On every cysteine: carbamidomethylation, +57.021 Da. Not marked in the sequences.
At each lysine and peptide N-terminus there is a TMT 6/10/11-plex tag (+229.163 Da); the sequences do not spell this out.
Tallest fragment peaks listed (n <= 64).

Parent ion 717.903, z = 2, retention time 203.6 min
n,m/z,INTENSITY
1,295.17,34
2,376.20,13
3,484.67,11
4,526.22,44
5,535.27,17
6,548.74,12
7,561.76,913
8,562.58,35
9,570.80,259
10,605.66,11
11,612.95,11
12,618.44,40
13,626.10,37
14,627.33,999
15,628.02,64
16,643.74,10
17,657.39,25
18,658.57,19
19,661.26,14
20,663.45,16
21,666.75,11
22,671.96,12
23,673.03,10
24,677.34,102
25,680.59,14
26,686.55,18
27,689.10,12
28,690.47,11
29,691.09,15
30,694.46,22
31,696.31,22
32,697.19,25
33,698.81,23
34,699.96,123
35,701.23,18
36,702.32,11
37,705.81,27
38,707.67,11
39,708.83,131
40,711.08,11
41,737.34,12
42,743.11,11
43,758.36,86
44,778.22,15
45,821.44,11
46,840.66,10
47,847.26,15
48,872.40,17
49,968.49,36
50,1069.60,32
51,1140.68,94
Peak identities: [(295.17, "y2 +LY"), (677.34, "y6"), (657.39, "b4"), (758.36, "b5 +T"), (968.49, "b7 +PL"), (1069.60, "b8 +T"), (1140.68, "b9 +A"), (708.83, "parent-H2O++")]
Top hit: VAEQTPLTALY (80%)

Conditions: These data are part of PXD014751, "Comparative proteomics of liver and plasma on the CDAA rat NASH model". Sample from Rattus norvegicus. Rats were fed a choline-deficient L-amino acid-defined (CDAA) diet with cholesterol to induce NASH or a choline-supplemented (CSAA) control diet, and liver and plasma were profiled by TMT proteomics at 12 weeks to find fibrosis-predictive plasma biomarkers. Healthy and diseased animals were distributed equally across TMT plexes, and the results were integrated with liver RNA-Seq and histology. Enzymatic digestion was performed using trypsin. MS/MS on Orbitrap Fusion Lumos, fragmentation by CID. Expect fragment mass errors of up to 0.5 m/z.